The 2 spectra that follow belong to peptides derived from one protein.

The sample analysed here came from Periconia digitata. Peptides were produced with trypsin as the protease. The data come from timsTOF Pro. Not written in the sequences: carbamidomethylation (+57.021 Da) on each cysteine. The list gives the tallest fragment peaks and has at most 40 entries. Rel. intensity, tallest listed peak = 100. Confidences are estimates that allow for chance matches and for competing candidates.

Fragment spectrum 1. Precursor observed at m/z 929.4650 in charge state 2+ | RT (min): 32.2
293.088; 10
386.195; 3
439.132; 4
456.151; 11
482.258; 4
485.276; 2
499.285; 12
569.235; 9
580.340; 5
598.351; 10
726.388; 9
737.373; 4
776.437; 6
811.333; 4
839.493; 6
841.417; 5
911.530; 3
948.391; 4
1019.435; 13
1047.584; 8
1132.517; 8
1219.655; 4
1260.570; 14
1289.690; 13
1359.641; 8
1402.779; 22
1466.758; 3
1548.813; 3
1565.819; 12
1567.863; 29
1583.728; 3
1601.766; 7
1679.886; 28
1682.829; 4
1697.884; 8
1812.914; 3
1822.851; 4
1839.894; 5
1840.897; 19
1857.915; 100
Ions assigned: [(293.088, "y2"), (386.195, "b4"), (439.132, "y3-NH3"), (456.151, "y3"), (482.258, "b5-NH3"), (499.285, "b5"), (569.235, "y4"), (580.340, "b6-H2O"), (598.351, "b6"), (811.333, "y8"), (839.493, "b8"), (948.391, "y9"), (1019.435, "y10"), (1047.584, "b10"), (1132.517, "y11"), (1260.570, "y12"), (1289.690, "b14"), (1359.641, "y13"), (1402.779, "b15"), (1548.813, "b16-NH3"), (1565.819, "b16"), (1679.886, "b17"), (1857.915, "precursor")]
Best candidate: GSLQIVQIAHGGGALYNC [0.99]

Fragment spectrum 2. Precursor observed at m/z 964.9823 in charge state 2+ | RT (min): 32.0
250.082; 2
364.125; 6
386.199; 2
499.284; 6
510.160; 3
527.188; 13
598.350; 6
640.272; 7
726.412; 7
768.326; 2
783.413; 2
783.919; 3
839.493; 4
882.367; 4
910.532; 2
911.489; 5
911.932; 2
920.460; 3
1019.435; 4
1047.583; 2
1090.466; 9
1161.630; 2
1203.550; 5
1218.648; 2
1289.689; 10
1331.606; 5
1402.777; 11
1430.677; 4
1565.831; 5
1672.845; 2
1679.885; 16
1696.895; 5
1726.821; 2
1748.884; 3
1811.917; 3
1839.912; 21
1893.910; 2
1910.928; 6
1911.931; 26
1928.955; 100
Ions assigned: [(250.082, "y2"), (364.125, "y3"), (386.199, "b4"), (499.284, "b5"), (510.160, "y4-NH3"), (527.188, "y4"), (598.350, "b6"), (640.272, "y5"), (726.412, "b7"), (768.326, "y7"), (783.413, "b16^2"), (783.919, "b16^2+i"), (839.493, "b8"), (882.367, "y9"), (910.532, "b9"), (911.932, "b18-NH3^2"), (920.460, "b18^2"), (1019.435, "y10"), (1047.583, "b10"), (1090.466, "y11"), (1161.630, "b12"), (1203.550, "y12"), (1218.648, "b13"), (1289.689, "b14"), (1331.606, "y13"), (1402.777, "b15"), (1430.677, "y14"), (1565.831, "b16"), (1679.885, "b17"), (1811.917, "a18"), (1839.912, "b18"), (1928.955, "precursor")]
Best candidate: GSLQIVQIAHGGGALYNCA [0.99]

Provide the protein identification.
Copper acquisition factor BIM1-like domain-containing protein (PDIGIT_LOCUS4944, A0A9W4XNT1).

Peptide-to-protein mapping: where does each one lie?
GSLQIVQIAHGGGALYNC (137-154), GSLQIVQIAHGGGALYNCA (137-155).

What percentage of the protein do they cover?
Coverage by residue: 19 of 223 (9%).